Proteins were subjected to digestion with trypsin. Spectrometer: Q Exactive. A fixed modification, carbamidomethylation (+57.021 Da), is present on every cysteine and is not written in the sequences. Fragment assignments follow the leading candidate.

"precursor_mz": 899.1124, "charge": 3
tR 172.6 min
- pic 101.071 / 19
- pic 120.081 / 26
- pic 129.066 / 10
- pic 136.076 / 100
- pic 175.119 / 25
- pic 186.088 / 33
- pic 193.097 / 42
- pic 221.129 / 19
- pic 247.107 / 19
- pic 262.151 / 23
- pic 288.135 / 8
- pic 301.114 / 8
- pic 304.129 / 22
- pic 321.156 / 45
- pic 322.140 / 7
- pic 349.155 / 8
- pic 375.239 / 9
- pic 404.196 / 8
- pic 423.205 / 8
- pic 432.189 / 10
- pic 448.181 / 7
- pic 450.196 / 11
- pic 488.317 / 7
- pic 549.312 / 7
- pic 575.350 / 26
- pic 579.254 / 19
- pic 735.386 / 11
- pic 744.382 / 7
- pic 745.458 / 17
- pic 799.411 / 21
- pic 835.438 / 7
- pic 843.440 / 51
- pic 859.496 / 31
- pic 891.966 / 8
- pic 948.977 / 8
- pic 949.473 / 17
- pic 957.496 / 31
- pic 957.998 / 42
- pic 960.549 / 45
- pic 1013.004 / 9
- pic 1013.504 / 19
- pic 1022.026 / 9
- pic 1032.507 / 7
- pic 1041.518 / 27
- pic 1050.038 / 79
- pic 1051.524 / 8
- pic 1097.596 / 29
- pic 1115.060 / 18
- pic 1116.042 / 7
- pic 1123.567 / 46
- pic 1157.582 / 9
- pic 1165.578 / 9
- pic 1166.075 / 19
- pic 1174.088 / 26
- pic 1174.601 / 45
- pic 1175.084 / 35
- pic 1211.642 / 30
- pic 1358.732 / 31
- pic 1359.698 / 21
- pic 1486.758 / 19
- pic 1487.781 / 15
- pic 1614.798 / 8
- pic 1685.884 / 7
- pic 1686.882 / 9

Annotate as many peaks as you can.
m/z 101.071: a2
m/z 120.081: imm. F
m/z 129.066: b2
m/z 136.076: imm. Y
m/z 175.119: y1
m/z 186.088: b3
m/z 262.151: y2
m/z 301.114: int(GQD)
m/z 304.129: int(GYT-H2O)
m/z 321.156: a4
m/z 322.140: int(GYT)
m/z 349.155: b4
m/z 375.239: y3
m/z 404.196: int(QQF)
m/z 432.189: b5-H2O
m/z 448.181: int(FGQD)
m/z 450.196: b5
m/z 488.317: y4
m/z 549.312: y10++
m/z 575.350: y5
m/z 579.254: b6-H2O
m/z 735.386: y13-NH3++
m/z 745.458: y7
m/z 799.411: y14-NH3++
m/z 843.440: y15++
m/z 859.496: y8
m/z 948.977: y17-NH3++
m/z 949.473: y17-NH3++ 13C
m/z 957.496: y17++
m/z 957.998: y17++ 13C
m/z 960.549: y9
m/z 1013.004: y18-NH3++
m/z 1013.504: y18-NH3++ 13C
m/z 1041.518: y19-NH3++
m/z 1050.038: y19++
m/z 1097.596: y10
m/z 1115.060: y20-NH3++
m/z 1123.567: y20++
m/z 1165.578: y21-NH3++
m/z 1166.075: y21-NH3++ 13C
m/z 1174.088: y21++
m/z 1211.642: y11
m/z 1358.732: y12
m/z 1486.758: y13
m/z 1685.884: y15
m/z 1686.882: y15 13C

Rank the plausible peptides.
GAGYTFGQDIAQQFNHTNGLSLISR (confidence 0.99)

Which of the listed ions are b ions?
b2, b3, b4 and b5.

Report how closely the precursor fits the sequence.
Error +0.1 ppm vs. calculated m/z 899.1123.

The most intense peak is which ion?
Peak m/z 136.076 -> imm. Y: the immonium ion of tyrosine.

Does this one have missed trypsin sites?
There are none.